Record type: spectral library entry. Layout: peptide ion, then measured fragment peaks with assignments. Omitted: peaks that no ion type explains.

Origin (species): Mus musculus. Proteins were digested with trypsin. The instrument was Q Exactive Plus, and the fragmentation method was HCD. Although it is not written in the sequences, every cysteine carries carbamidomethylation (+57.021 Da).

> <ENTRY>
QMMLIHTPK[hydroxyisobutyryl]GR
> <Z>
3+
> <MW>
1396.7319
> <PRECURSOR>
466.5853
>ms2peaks
104.053 (32) [immonium M];
110.072 (86) [immonium H];
175.120 (22) [y1];
217.138 (19) [ML-CO internal];
232.140 (8) [y2];
239.115 (17) [HT internal];
242.097 (13) [b2-H2O];
245.132 (12) [ML internal];
251.150 (13) [IH internal];
263.089 (6) [MM internal];
272.167 (7) [y4++];
284.197 (6) [PK[hydroxyisobutyryl]-CO internal];
312.193 (5) [PK[hydroxyisobutyryl] internal];
352.199 (8) [IHT internal];
373.137 (15) [b3-H2O];
374.122 (7) [b3-NH3];
382.216 (44) [y6-H2O++];
391.222 (20) [y6++];
438.757 (14) [y7-H2O++];
446.274 (9) [y3];
447.765 (5) [y7++];
486.221 (22) [b4-H2O];
525.313 (6) [y4-H2O];
526.300 (10) [y4-NH3];
543.327 (100) [y4];
599.306 (19) [b5-H2O];
626.365 (6) [y5-H2O];
644.376 (56) [y5];
781.434 (29) [y6];
894.516 (8) [y7]
Match probability: 90%

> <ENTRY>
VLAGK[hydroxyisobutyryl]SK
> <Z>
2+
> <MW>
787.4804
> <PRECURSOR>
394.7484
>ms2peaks
129.103 (43) [y1-H2O];
130.086 (17) [y1-NH3];
147.113 (19) [y1];
185.165 (100) [a2];
213.160 (24) [b2];
216.135 (12) [y2-H2O];
234.145 (52) [y2];
343.199 (50) [AGK[hydroxyisobutyryl] internal];
359.194 (9) [GK[hydroxyisobutyryl]S internal];
430.229 (6) [AGK[hydroxyisobutyryl]S internal];
448.279 (18) [y3];
505.299 (38) [y4];
558.328 (10) [y5-H2O];
576.336 (88) [y5];
689.417 (19) [y6]
Match probability: 90%

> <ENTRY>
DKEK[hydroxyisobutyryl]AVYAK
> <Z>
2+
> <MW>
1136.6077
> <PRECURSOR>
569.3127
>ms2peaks
102.055 (5) [immonium E];
129.103 (100) [y1-H2O];
130.086 (31) [y1-NH3];
136.076 (30) [immonium Y];
147.113 (42) [y1];
200.139 (8) [y2-H2O];
201.125 (9) [y2-NH3];
218.150 (32) [y2];
226.119 (18) [b2-H2O];
244.130 (14) [b2];
355.158 (8) [b3-H2O];
381.215 (28) [y3];
397.209 (9) [EK[hydroxyisobutyryl]A-H2O internal];
415.219 (17) [EK[hydroxyisobutyryl]A internal];
480.284 (10) [y4];
511.801 (10) [y8++];
551.318 (14) [y5];
560.798 (8) [parent-NH3++];
757.417 (17) [b6];
765.447 (12) [y6];
876.487 (8) [y7-H2O];
877.457 (10) [y7-NH3];
894.494 (24) [y7]
Match probability: 90%

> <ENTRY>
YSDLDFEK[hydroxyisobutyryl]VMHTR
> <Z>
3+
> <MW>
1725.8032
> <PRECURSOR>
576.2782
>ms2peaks
104.053 (6) [immonium M];
110.072 (31) [immonium H];
120.081 (17) [immonium F];
136.076 (100) [immonium Y];
175.119 (24) [y1];
201.124 (21) [DL-CO internal];
203.067 (5) [SD internal];
223.109 (14) [a2];
229.119 (11) [DL internal];
235.109 (6) [DF-CO internal];
239.116 (4) [HT internal];
263.102 (5) [DF internal];
276.168 (6) [y2];
348.125 (4) [b3-H2O];
366.133 (5) [b3];
413.227 (12) [y3];
429.234 (7) [y6++];
544.270 (21) [y4];
567.294 (6) [y8++];
643.339 (17) [y5];
857.480 (18) [y6];
968.489 (5) [y7-H2O];
986.508 (13) [y7];
1133.590 (13) [y8];
1248.609 (11) [y9]
Match probability: 90%

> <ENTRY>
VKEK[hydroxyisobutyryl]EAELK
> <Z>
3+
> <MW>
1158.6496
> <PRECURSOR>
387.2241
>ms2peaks
102.055 (8) [immonium E];
129.103 (100) [y1-H2O];
130.087 (39) [y1-NH3];
147.113 (57) [y1];
211.145 (15) [b2-NH3];
228.172 (6) [b2];
242.187 (5) [y2-H2O];
260.197 (28) [y2];
286.182 (14) [b4++];
330.130 (6) [EAE internal];
357.215 (4) [b3];
371.232 (10) [y3-H2O];
389.243 (5) [y3];
472.279 (5) [KEK[hydroxyisobutyryl] internal];
544.266 (4) [EK[hydroxyisobutyryl]EA internal];
601.320 (5) [KEK[hydroxyisobutyryl]E internal]
Match probability: 90%